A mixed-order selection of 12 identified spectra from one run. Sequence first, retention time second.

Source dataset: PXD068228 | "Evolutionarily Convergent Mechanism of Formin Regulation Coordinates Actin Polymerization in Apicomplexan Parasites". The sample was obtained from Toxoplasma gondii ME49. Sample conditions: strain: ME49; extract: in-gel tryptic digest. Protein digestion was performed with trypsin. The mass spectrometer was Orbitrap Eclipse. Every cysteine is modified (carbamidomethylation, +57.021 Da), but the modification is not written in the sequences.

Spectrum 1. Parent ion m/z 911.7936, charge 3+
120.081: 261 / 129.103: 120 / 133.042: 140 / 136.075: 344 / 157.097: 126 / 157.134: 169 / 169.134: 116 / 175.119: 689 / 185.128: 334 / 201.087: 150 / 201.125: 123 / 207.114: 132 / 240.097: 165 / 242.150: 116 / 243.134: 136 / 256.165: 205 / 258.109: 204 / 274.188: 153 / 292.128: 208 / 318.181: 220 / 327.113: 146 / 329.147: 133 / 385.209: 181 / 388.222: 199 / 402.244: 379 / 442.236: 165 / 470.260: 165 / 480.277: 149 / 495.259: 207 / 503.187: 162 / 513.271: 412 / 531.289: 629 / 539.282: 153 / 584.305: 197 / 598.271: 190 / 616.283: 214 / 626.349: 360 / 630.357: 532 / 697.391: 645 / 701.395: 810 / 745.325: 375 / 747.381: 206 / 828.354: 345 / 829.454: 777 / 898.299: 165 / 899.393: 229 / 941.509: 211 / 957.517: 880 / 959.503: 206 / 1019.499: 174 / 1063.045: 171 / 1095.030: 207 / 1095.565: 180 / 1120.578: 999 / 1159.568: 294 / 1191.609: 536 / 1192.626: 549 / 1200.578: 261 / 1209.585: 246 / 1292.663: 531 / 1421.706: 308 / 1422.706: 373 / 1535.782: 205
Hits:
#1 ALAEQLAPSCSALETAYQQAVEQVR 99%
Fragment matches: 175.12 is y1; 274.19 is y2; 402.24 is y3; 531.29 is y4; 630.36 is y5; 701.40 is y6; 829.45 is y7; 957.52 is y8; 1120.58 is y9; 1191.61 is y10; 1292.66 is y11; 1421.71 is y12; 185.13 is b2; 256.17 is b3; 385.21 is b4; 513.27 is b5; 626.35 is b6; 697.39 is b7; 470.26 is y8-18^2; 495.26 is b5-18; 157.13 is a2; 201.09 is int. AE; 240.10 is int. EQ-18; 242.15 is int. QL; 243.13 is int. LE; 258.11 is int. EQ; 292.13 is int. YQ; 329.15 is int. AEQ; 133.04 is immonium C(cam); 136.08 is immonium Y; 1422.71 is y12 M+1
RT: 100.3 min

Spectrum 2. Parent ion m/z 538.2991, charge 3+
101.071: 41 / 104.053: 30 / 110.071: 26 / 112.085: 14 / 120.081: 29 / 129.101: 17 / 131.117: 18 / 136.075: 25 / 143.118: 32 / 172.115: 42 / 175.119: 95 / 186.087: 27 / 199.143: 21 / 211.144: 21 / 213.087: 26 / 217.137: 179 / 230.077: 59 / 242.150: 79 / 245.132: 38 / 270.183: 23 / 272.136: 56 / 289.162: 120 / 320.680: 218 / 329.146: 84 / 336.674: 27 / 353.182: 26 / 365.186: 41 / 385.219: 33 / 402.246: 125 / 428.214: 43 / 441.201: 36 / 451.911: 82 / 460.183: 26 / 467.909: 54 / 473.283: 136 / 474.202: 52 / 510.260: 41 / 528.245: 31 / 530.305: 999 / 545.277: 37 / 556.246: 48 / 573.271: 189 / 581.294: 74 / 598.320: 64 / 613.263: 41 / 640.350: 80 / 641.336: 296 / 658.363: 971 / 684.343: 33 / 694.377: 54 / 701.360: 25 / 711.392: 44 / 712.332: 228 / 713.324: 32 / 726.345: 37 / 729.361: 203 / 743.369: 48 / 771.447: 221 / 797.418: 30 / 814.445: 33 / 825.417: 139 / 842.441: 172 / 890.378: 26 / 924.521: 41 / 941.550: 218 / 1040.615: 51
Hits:
#1 MIDNVVGLIQGALNR 99%
Fragment matches: 175.12 is y1; 289.16 is y2; 402.25 is y3; 473.28 is y4; 530.31 is y5; 658.36 is y6; 771.45 is y7; 941.55 is y9; 1040.62 is y10; 245.13 is b2; 474.20 is b4; 573.27 is b5; 729.36 is b7; 842.44 is b8; 272.14 is y2-17; 385.22 is y3-17; 641.34 is y6-17; 924.52 is y9-17; 556.25 is b5-17; 712.33 is b7-17; 825.42 is b8-17; 217.14 is a2; 545.28 is a5; 701.36 is a7; 814.45 is a8; 186.09 is int. QG; 199.14 is int. VV; 230.08 is int. DN; 242.15 is int. IQ; 270.18 is int. VGL; 329.15 is int. DNV; 428.21 is int. DNVV; 101.07 is immonium Q; 104.05 is immonium M; 112.09 is immonium R-17
RT: 108.2 min

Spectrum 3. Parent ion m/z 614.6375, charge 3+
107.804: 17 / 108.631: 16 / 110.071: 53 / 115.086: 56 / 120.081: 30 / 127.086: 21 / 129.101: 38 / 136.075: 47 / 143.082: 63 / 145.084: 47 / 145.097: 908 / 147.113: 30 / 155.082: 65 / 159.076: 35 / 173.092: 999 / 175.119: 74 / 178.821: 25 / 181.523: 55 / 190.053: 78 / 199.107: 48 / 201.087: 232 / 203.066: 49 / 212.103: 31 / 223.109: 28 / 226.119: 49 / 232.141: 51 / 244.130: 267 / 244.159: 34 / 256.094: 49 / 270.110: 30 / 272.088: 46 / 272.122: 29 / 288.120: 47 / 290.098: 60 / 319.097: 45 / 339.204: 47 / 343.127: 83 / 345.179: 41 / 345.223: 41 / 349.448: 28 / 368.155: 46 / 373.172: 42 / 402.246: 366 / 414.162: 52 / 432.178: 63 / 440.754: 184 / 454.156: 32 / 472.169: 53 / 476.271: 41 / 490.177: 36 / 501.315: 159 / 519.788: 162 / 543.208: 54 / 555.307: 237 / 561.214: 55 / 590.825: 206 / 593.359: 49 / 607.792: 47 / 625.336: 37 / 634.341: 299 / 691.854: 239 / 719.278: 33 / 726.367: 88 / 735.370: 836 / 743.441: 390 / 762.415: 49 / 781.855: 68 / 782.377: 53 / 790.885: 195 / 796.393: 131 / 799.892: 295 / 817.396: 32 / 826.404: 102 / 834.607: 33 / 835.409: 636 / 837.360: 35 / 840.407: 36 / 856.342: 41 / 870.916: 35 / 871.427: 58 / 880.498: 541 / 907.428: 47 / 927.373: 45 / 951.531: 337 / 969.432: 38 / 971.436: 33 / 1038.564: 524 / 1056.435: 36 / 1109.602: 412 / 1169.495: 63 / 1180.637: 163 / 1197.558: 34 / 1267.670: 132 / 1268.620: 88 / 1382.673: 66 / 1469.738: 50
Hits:
#1 TAAESDSAASAHELVGLGR 99%
Fragment matches: 175.12 is y1; 232.14 is y2; 345.22 is y3; 402.25 is y4; 501.32 is y5; 743.44 is y7; 880.50 is y8; 440.75 is y8^2; 951.53 is y9; 476.27 is y9^2; 1038.56 is y10; 519.79 is y10^2; 1109.60 is y11; 555.31 is y11^2; 1180.64 is y12; 590.83 is y12^2; 1267.67 is y13; 634.34 is y13^2; 691.85 is y14^2; 1469.74 is y15; 735.37 is y15^2; 799.89 is y16^2; 835.41 is y17^2; 173.09 is b2; 244.13 is b3; 373.17 is b4; 625.34 is y13-18^2; 726.37 is y15-18^2; 790.89 is y16-18^2; 826.40 is y17-18^2; 155.08 is b2-18; 226.12 is b3-18; 145.10 is a2; 345.18 is a4; 115.09 is int. AA-28; 143.08 is int. AA; 159.08 is int. SA; 201.09 is int. AE; 203.07 is int. SD; 270.11 is int. AES-18; 272.09 is int. SDS-18; 272.12 is int. AAE; 288.12 is int. AES; 290.10 is int. SDS; 110.07 is immonium H
RT: 46.4 min

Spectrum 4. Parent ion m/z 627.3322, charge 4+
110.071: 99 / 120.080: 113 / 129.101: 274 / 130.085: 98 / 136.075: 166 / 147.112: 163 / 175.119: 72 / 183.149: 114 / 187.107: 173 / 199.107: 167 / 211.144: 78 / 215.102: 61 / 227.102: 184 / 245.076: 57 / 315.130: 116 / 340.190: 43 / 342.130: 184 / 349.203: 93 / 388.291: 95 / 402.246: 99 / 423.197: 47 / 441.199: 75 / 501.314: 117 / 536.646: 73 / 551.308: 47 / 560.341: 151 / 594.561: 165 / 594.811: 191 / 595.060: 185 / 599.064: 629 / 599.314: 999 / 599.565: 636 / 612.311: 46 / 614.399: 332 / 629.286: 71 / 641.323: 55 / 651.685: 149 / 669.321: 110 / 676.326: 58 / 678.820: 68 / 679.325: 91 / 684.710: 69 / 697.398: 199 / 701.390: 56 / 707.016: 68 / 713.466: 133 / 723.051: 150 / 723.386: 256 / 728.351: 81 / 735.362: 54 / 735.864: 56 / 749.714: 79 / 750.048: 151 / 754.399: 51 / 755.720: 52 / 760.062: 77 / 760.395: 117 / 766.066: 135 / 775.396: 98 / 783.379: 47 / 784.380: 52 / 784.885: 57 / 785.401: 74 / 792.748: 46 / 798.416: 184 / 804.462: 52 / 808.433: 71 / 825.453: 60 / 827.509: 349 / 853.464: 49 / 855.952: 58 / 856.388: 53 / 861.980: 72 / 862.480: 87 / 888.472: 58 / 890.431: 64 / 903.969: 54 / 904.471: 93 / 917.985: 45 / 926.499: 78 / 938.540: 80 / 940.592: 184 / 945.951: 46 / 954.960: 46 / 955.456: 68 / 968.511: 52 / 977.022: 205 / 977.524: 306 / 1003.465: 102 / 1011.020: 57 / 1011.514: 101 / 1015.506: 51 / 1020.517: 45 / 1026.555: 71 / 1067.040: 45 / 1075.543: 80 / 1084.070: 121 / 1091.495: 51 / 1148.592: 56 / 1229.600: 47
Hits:
#1 LPEDVTEDSLRDVVLQHGDLKK 99%
Fragment matches: 147.11 is y1; 388.29 is y3; 560.34 is y5; 697.40 is y6; 349.20 is y6^2; 825.45 is y7; 938.54 is y8; 804.46 is y14^2; 536.65 is y14^3; 861.98 is y15^2; 926.50 is y16^2; 977.02 is y17^2; 651.69 is y17^3; 1026.56 is y18^2; 684.71 is y18^3; 1084.07 is y19^2; 723.05 is y19^3; 1148.59 is y20^2; 766.07 is y20^3; 798.42 is y21^3; 599.06 is y21^4; 211.14 is b2; 340.19 is b3; 784.38 is b7; 735.36 is b13^2; 784.89 is b14^2; 707.02 is b19^3; 129.10 is y1-18; 130.09 is y1-17; 808.43 is y7-17; 853.46 is y15-17^2; 917.99 is y16-17^2; 968.51 is y17-17^2; 183.15 is a2; 342.13 is int. PED; 423.20 is int. HGDL; 441.20 is int. PEDV; 110.07 is immonium H; 599.31 is y21^4 M+1; 599.57 is y21^4 M+2; 723.39 is y19^3 M+1; 735.86 is b13^2 M+1; 862.48 is y15^2 M+1; 977.52 is y17^2 M+1
Probably mixed in: ADQLNVLVLNR, 2+, precursor 627.86. Ions: 175.12 is y1; 315.13 is b3; 402.25 is y3; 501.31 is y4; 614.40 is y5; 641.32 is b6; 713.47 is y6; 827.51 is y7; 940.59 is y8
RT: 71.5 min

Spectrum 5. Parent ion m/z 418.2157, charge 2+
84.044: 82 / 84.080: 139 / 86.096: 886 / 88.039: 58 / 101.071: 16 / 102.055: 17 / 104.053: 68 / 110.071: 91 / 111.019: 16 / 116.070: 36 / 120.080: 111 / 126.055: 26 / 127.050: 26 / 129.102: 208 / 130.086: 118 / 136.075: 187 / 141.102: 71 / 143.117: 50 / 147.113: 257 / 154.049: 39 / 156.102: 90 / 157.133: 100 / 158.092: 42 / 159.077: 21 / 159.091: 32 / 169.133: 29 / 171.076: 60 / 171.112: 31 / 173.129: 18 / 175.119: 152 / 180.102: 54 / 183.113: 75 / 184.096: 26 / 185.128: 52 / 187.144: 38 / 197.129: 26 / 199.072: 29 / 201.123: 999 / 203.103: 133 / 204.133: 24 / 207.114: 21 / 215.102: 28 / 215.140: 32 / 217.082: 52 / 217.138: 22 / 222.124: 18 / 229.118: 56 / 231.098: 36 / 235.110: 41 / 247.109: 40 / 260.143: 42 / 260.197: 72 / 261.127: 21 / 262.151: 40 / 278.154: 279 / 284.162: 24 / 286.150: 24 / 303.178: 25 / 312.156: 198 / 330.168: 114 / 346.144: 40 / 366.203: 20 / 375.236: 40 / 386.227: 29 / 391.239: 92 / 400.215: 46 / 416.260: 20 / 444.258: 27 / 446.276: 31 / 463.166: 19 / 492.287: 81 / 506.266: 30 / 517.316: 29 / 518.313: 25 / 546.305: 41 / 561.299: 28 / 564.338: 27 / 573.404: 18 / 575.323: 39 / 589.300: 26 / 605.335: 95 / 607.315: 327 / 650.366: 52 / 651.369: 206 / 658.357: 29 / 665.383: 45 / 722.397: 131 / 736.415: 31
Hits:
#1 DIDTIMK 98%
Fragment matches: 147.11 is y1; 278.15 is y2; 391.24 is y3; 492.29 is y4; 607.32 is y5; 229.12 is b2; 129.10 is y1-18; 130.09 is y1-17; 260.14 is y2-18; 261.13 is y2-17; 589.30 is y5-18; 88.04 is a1; 201.12 is a2; 187.14 is int. TI-28; 197.13 is int. TI-18; 199.07 is int. DT-18; 215.14 is int. TI; 217.08 is int. DT; 312.16 is int. IDT-18; 330.17 is int. IDT; 84.08 is immonium K-17; 86.10 is immonium L/I; 104.05 is immonium M
RT: 43.2 min

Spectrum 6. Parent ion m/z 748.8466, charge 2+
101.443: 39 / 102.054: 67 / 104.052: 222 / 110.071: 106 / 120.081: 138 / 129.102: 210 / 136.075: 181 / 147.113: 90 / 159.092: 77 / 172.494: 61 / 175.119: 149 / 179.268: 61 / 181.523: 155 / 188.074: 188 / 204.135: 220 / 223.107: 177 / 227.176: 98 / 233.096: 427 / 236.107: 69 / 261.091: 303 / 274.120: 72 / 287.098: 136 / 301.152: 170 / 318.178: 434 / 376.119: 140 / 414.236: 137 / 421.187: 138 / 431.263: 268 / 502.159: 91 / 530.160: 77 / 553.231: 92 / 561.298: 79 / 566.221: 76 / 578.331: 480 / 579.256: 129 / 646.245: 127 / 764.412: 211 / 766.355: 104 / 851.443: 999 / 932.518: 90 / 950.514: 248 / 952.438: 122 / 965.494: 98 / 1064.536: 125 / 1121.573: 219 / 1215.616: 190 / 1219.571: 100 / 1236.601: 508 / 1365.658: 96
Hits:
#1 MEDGNVSWFLNGK 99%
Fragment matches: 147.11 is y1; 204.14 is y2; 318.18 is y3; 431.26 is y4; 578.33 is y5; 764.41 is y6; 851.44 is y7; 950.51 is y8; 1121.57 is y10; 561.30 is y10^2; 1236.60 is y11; 1365.66 is y12; 261.09 is b2; 376.12 is b3; 646.25 is b6; 129.10 is y1-18; 301.15 is y3-17; 414.24 is y4-17; 1219.57 is y11-17; 530.16 is b5-17; 233.10 is a2; 274.12 is int. SW; 287.10 is int. DGN; 421.19 is int. SWF; 102.05 is immonium E; 104.05 is immonium M; 120.08 is immonium F; 159.09 is immonium W
RT: 79.4 min

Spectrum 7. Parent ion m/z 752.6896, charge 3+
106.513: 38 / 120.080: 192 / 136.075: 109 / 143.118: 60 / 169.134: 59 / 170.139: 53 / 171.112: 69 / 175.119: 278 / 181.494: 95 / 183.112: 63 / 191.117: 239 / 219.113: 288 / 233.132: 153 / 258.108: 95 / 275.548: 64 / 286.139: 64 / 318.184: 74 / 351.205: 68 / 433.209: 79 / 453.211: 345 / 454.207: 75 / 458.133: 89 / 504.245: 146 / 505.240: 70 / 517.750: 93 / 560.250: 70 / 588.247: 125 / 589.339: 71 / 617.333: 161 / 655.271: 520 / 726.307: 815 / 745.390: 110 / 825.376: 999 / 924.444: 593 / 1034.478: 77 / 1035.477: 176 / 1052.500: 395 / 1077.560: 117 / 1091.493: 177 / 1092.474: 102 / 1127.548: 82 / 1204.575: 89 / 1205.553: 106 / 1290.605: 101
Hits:
#1 AFVDAIQECGIQVVASDYDR 99%
Fragment matches: 175.12 is y1; 453.21 is y3; 655.27 is y5; 726.31 is y6; 825.38 is y7; 924.44 is y8; 1052.50 is y9; 219.11 is b2; 318.18 is b3; 433.21 is b4; 504.25 is b5; 617.33 is b6; 745.39 is b7; 1034.48 is b9; 1091.49 is b10; 1204.58 is b11; 454.21 is y8-17^2; 1035.48 is y9-17; 517.75 is y9-18^2; 191.12 is a2; 589.34 is a6; 143.12 is int. GI-28; 171.11 is int. GI; 258.11 is int. QE; 286.14 is int. VDA; 120.08 is immonium F; 136.08 is immonium Y
RT: 91.5 min

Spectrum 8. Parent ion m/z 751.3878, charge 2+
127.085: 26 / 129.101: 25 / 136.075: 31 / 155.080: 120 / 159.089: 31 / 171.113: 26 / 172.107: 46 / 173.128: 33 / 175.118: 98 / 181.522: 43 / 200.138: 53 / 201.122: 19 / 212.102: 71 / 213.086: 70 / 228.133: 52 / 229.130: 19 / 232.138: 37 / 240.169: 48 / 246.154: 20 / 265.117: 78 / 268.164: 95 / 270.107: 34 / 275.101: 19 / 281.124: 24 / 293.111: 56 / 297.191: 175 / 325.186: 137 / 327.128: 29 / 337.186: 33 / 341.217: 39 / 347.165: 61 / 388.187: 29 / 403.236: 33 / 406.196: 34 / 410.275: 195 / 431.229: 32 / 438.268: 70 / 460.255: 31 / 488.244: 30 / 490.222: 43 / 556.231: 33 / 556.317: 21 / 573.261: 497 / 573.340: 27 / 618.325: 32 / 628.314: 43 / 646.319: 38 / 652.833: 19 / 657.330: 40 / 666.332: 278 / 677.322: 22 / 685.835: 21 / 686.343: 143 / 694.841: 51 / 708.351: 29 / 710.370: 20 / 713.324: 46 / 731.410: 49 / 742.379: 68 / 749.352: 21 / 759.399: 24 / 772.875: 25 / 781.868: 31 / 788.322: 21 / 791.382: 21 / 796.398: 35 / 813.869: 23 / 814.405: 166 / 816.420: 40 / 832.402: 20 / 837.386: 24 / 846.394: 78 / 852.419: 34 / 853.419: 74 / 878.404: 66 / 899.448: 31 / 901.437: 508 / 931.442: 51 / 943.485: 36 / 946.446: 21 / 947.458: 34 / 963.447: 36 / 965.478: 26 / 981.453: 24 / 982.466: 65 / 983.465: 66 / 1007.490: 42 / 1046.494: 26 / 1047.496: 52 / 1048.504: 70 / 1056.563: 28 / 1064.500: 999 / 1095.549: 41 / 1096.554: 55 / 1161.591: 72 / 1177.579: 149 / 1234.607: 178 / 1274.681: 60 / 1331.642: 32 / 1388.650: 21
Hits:
#1 LGPGIYSQIPEGDR 99%
Fragment matches: 175.12 is y1; 347.17 is y3; 573.26 is y5; 686.34 is y6; 814.41 is y7; 901.44 is y8; 1064.50 is y9; 1177.58 is y10; 1234.61 is y11; 1331.64 is y12; 666.33 is y12^2; 694.84 is y13^2; 171.11 is b2; 268.16 is b3; 325.19 is b4; 438.27 is b5; 816.42 is b8; 556.23 is y5-17; 796.40 is y7-18; 1046.49 is y9-18; 657.33 is y12-18^2; 685.84 is y13-18^2; 240.17 is a3; 297.19 is a4; 410.28 is a5; 742.38 is p-18^2; 127.09 is int. GP-28; 155.08 is int. GP; 212.10 is int. GPG; 431.23 is int. PGIY; 646.32 is int. PGIYSQ; 136.08 is immonium Y
RT: 61.9 min

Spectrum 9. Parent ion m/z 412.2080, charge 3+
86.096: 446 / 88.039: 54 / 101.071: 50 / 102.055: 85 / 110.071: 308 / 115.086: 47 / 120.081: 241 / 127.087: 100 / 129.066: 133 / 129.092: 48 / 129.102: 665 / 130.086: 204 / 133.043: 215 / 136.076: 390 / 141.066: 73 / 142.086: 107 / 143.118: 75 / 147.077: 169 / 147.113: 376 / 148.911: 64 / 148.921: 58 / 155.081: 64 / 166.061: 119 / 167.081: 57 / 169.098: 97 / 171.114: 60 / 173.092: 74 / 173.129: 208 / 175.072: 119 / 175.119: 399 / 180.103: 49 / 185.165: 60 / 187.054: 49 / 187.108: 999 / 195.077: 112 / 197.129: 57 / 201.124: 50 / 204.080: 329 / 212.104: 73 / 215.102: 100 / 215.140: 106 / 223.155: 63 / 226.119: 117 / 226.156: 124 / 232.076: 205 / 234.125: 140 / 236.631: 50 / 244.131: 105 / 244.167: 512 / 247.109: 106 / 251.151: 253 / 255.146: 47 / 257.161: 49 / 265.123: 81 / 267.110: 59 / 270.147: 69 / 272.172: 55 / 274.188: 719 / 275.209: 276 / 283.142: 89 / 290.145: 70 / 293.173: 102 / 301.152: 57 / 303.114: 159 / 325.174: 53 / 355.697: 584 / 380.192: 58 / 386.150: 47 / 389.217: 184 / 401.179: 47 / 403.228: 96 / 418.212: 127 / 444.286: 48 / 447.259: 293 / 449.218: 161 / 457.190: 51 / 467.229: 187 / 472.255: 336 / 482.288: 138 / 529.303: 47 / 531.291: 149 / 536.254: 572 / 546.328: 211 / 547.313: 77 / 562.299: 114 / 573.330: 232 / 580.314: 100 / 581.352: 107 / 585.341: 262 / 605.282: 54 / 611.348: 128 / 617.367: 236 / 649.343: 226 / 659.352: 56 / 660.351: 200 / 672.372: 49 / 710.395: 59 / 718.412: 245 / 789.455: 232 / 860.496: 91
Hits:
#1 DVCAATAVGDKK 99%
Fragment matches: 147.11 is y1; 275.21 is y2; 447.26 is y4; 546.33 is y5; 617.37 is y6; 718.41 is y7; 789.46 is y8; 860.50 is y9; 215.10 is b2; 129.10 is y1-18; 130.09 is y1-17; 529.30 is y5-17; 536.25 is b11-17^2; 88.04 is a1; 187.11 is a2; 226.12 is int. AAT-18; 244.13 is int. AAT; 301.15 is int. GDK; 303.11 is int. CAA; 133.04 is immonium C(cam)
RT: 15.3 min

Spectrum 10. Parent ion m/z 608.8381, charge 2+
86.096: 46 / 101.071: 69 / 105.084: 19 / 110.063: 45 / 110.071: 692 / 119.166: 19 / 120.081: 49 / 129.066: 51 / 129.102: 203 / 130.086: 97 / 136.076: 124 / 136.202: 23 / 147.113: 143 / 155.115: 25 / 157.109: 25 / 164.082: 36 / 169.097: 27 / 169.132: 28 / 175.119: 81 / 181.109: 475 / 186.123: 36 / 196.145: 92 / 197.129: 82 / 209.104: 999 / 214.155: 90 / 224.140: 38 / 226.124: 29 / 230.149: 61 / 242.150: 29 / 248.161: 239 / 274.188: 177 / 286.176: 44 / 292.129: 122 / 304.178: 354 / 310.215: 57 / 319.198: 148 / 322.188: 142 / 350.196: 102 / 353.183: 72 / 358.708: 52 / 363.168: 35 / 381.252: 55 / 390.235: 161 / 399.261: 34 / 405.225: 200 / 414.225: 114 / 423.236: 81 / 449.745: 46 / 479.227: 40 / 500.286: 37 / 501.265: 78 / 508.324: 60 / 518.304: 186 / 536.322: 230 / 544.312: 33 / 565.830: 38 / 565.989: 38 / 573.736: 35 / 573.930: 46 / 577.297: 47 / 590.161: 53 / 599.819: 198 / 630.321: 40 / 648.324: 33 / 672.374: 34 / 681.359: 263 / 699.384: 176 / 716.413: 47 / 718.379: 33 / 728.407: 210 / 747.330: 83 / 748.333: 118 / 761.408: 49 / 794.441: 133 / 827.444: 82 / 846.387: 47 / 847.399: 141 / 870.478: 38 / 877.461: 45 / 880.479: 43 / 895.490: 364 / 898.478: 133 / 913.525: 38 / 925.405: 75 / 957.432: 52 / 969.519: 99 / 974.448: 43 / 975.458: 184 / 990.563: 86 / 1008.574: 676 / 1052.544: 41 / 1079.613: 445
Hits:
#1 HALTIYQAATK 99%
Fragment matches: 147.11 is y1; 248.16 is y2; 319.20 is y3; 390.24 is y4; 681.36 is y6; 794.44 is y7; 895.49 is y8; 1008.57 is y9; 1079.61 is y10; 209.10 is b2; 322.19 is b3; 423.24 is b4; 536.32 is b5; 699.38 is b6; 350.20 is b6^2; 827.44 is b7; 414.23 is b7^2; 898.48 is b8; 449.75 is b8^2; 969.52 is b9; 129.10 is y1-18; 130.09 is y1-17; 230.15 is y2-18; 500.29 is y5-18; 501.27 is y5-17; 990.56 is y9-18; 304.18 is b3-18; 405.23 is b4-18; 181.11 is a2; 508.32 is a5; 286.18 is int. ALT; 292.13 is int. YQ; 363.17 is int. YQA; 399.26 is int. ALTI; 86.10 is immonium L/I; 101.07 is immonium Q; 110.07 is immonium H; 136.08 is immonium Y
RT: 27.0 min

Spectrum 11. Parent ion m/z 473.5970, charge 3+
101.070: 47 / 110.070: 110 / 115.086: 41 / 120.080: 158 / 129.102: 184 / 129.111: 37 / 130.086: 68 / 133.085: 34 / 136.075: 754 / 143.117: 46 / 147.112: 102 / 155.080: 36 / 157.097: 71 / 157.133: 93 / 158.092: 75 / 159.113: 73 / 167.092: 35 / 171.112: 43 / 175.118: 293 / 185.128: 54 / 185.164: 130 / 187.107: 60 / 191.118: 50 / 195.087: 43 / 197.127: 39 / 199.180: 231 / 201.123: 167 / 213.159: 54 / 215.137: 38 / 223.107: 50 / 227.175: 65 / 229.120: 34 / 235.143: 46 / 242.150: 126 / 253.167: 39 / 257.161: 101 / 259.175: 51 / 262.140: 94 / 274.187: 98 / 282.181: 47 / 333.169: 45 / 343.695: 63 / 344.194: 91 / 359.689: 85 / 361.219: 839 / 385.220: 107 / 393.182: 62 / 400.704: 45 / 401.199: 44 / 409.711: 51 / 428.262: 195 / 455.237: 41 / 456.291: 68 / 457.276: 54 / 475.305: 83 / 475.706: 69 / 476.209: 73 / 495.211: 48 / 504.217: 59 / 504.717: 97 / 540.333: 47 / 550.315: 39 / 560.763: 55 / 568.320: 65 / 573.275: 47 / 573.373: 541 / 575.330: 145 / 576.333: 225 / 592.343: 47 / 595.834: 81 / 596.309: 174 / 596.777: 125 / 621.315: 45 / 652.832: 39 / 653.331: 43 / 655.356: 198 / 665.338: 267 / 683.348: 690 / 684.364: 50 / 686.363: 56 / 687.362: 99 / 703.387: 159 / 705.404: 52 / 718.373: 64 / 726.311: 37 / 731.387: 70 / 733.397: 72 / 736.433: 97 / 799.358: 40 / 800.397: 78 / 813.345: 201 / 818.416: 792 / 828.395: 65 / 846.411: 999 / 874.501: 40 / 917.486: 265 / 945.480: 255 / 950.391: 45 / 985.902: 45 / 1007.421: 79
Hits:
#1 DLRPGGSYVLSVR 99%
Fragment matches: 175.12 is y1; 274.19 is y2; 361.22 is y3; 573.37 is y5; 736.43 is y6; 595.83 is y11^2; 229.12 is b2; 385.22 is b3; 683.35 is b7; 846.41 is b8; 945.48 is b9; 158.09 is y1-17; 257.16 is y2-17; 344.19 is y3-17; 456.29 is y4-18; 457.28 is y4-17; 665.34 is b7-18; 333.17 is b7-18^2; 828.40 is b8-18; 201.12 is a2; 655.36 is a7; 818.42 is a8; 917.49 is a9; 155.08 is int. PG; 159.11 is int. SV-28; 185.16 is int. VL-28; 187.11 is int. SV; 213.16 is int. VL; 136.08 is immonium Y
RT: 57.7 min

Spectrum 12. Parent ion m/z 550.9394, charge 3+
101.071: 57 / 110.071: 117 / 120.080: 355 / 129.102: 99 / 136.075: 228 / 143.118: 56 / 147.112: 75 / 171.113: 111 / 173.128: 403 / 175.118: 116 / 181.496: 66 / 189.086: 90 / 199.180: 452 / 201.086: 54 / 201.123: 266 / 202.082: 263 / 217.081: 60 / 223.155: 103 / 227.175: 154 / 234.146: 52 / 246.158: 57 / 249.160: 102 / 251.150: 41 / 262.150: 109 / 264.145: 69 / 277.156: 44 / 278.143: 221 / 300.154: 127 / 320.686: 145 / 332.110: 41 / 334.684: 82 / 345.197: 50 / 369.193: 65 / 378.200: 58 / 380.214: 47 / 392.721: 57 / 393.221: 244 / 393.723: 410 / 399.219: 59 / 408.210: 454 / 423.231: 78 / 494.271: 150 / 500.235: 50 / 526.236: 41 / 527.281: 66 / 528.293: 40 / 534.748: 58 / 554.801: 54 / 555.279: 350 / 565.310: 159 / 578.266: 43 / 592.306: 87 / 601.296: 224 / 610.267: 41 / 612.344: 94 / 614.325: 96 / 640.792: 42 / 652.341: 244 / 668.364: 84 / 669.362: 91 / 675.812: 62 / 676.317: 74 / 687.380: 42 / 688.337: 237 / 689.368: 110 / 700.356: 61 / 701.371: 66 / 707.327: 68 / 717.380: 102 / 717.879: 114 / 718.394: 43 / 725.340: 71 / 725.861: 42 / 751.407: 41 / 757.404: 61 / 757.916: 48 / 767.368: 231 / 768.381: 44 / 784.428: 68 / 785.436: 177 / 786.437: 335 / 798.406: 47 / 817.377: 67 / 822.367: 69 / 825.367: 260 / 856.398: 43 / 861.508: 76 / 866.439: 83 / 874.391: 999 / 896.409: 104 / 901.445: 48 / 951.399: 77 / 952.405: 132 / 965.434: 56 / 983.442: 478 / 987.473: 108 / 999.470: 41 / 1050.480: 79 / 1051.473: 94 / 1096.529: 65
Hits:
#1 RNHFISEDSAATFR 99%
Fragment matches: 175.12 is y1; 423.23 is y3; 494.27 is y4; 565.31 is y5; 652.34 is y6; 767.37 is y7; 896.41 is y8; 983.44 is y9; 1096.53 is y10; 408.21 is b3; 555.28 is b4; 278.14 is b4^2; 668.36 is b5; 334.68 is b5^2; 378.20 is b6^2; 999.47 is b8; 500.24 is b8^2; 965.43 is y9-18; 369.19 is b6-18^2; 534.75 is b9-18^2; 380.21 is a3; 527.28 is a4; 332.11 is int. SED; 110.07 is immonium H; 120.08 is immonium F
RT: 31.9 min